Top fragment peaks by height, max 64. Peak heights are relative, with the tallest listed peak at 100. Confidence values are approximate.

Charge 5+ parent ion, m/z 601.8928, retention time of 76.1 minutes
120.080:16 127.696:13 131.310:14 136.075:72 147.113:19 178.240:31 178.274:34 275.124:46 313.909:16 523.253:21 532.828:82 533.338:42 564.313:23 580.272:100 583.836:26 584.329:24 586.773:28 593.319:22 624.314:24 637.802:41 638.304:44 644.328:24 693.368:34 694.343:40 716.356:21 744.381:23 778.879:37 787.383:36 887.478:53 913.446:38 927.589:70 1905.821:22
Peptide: KGDAIHHGHSYAIVSPGNSYGYLGGGFDK picked at isotope +1
Match confidence: 0.90
Mods: none; Elemental formula: C135H194N38O41; Calculated mass: 3003.4264 Da; Matched intensity: 44%; Cleavages seen: 8 of 28; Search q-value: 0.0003; Order taken from the database: K1-A12, V14-S15, P16-Y20, G21-Y22, G25-D28
Peak annotations: immonium F = 120.080 | immonium Y = 136.075 | y(1) = 147.113 | y(5) = 523.253 | y(6) = 580.272 | b(12)^2+ = 637.802 | b(12)^2+ isotope = 638.304 | y(7) = 693.368 | b(13)^2+ = 694.343 | b(15)-NH3^2+ = 778.879 | b(15)^2+ = 787.383 | y(9) = 913.446

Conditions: Conditions of this sample: organism: Saccharomyces cerevisiae. enzyme=trypsin. The data were collected using HCD fragmentation.